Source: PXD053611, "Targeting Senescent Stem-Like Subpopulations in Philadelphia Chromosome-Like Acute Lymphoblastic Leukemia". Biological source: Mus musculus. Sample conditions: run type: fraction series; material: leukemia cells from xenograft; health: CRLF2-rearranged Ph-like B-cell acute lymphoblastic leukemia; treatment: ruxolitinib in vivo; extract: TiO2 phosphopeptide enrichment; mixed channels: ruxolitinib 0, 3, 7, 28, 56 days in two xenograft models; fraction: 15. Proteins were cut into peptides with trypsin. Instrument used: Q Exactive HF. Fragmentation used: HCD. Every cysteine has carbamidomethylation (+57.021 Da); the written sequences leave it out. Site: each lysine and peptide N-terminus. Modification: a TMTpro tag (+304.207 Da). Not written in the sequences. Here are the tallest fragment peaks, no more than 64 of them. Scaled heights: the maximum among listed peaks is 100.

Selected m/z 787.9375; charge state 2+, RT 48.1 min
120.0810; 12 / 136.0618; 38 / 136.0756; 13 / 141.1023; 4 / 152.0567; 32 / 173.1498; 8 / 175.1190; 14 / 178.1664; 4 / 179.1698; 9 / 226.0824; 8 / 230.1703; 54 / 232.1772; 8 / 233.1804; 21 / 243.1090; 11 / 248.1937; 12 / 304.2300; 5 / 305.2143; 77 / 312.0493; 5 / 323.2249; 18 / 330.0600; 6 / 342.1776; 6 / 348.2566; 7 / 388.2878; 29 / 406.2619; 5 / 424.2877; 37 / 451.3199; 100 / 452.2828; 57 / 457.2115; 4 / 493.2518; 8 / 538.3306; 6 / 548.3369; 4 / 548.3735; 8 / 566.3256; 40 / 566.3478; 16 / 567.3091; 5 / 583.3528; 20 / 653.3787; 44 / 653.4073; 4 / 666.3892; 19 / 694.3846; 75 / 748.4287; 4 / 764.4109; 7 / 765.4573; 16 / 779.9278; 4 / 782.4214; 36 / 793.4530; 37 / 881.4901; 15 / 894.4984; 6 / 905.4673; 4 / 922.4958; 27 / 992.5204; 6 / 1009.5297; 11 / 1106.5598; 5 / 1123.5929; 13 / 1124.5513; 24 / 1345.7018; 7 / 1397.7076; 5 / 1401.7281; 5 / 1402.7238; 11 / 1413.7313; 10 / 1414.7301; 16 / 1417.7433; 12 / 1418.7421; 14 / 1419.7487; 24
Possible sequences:
1) FNQVESDK	near certain
Modifications: only the fixed ones
Elemental formula: C57[13C]14H113N13[15N]4O22
Precursor mass error: +0.5 ppm
Residues whose order the peaks leave open: none
Fragment annotation: {"451.3199": "y1+", "566.3478": "y2+", "653.3787": "y3+", "782.4214": "y4+", "881.4901": "y5+", "1123.5929": "y7+", "452.2828": "b1+", "566.3256": "b2+", "694.3846": "b3+", "793.4530": "b4+", "922.4958": "b5+", "1009.5297": "b6+", "1124.5513": "b7+", "548.3369": "y2-H2O+", "764.4109": "y4-H2O+", "905.4673": "b5-NH3+", "424.2877": "a1+", "538.3306": "a2+", "666.3892": "a3+", "765.4573": "a4+", "894.4984": "a5+", "243.1090": "internal NQ", "342.1776": "internal NQV", "120.0810": "F immonium", "305.2143": "cleaved tag"}